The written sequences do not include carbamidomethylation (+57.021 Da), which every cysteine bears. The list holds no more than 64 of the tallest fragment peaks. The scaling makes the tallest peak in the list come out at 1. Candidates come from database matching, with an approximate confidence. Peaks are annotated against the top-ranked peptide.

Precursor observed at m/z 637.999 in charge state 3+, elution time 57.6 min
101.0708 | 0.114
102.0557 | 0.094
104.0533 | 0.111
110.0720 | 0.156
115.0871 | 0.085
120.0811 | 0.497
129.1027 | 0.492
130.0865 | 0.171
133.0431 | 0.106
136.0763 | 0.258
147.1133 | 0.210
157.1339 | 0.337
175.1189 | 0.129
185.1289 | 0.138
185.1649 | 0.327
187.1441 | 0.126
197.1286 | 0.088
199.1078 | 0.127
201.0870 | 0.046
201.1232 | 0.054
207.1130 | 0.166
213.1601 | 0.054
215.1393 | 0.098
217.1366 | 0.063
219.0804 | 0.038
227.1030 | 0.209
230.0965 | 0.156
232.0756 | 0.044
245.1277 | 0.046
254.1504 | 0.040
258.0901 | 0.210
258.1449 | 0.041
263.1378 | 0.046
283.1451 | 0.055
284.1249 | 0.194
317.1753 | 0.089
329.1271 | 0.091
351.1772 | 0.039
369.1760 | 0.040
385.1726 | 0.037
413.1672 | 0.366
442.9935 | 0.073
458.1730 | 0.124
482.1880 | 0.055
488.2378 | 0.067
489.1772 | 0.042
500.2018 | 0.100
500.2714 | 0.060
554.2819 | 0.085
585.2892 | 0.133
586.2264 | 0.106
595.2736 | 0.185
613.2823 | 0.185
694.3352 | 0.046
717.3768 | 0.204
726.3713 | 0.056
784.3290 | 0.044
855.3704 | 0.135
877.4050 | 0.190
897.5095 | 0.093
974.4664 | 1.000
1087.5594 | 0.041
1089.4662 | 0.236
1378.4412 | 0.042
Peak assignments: 147.1133 (y1), 717.3768 (y6), 877.4050 (y7), 974.4664 (y8), 1087.5594 (y9), 213.1601 (b2), 129.1027 (y1-H2O), 130.0865 (y1-NH3), 258.1449 (y2-H2O), 500.2714 (y4-NH3), 694.3352 (b7-H2O), 185.1649 (a2), 284.1249 (internal-PEG), 329.1271 (internal-PCA), 413.1672 (internal-PEGE), 458.1730 (internal-PCAE), 489.1772 (internal-CAEQ), 500.2018 (internal-PEGES), 586.2264 (internal-PCAEQ), 613.2823 (internal-PEGESL), 101.0708 (imm(Q)), 102.0557 (imm(E)), 133.0431 (imm(C(cam)))
Assignment: IVPEGESLIPCAEQLEK
Probability correct: 0.90
Modifications: only the fixed ones
Formula: C83H138N20O29S
Theoretical neutral mass: 1910.9659 Da
Intensity explained: 48%
Bond coverage: 6 of 16
Precursor neutral mass: 1910.975 Da
Residues the ladder does not order: I1-V2, P3-L8, A12-E16

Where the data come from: The sample: material: cell pellet. Digested with trypsin. The measurements were made on Q Exactive.